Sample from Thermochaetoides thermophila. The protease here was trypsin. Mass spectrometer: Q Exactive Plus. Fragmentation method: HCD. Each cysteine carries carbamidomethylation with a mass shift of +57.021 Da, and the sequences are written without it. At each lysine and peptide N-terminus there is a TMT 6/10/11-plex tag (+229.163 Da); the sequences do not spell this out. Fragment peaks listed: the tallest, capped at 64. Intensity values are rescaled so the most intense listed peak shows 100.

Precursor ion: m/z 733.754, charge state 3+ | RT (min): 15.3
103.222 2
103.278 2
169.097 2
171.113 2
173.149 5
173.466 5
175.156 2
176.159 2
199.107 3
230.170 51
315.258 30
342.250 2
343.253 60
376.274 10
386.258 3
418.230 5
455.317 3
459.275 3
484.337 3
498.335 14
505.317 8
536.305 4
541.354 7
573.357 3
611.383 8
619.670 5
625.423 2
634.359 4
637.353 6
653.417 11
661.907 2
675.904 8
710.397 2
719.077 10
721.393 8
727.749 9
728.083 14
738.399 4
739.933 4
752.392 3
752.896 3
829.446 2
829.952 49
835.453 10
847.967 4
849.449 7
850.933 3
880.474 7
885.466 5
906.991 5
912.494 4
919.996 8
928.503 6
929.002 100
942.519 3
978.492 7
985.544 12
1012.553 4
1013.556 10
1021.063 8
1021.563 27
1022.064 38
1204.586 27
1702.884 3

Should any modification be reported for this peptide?
No, none to report.

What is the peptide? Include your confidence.
LPTPKPEEQSEEK
ID confidence: confident, 99%

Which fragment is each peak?
376.274 y_1, 505.317 y_2, 634.359 y_3, 721.393 y_4, 849.449 y_5, 978.492 y_6, 1204.586 y_8, 829.952 y_10 2+, 880.474 y_11 2+, 929.002 y_12 2+, 619.670 y_12 3+, 343.253 b_1, 541.354 b_3, 498.335 b_5 2+, 611.383 b_7 2+, 675.904 b_8 2+, 739.933 b_9 2+, 847.967 b_11 2+, 912.494 b_12 2+, 919.996 y_12-H2O 2+, 315.258 a_1, 727.749 p-H2O 3+, 728.083 p-NH3 3+, 171.113 internal PT-CO, 199.107 internal PT, 455.317 internal PK, 653.417 internal PTPK, 230.170 tag ion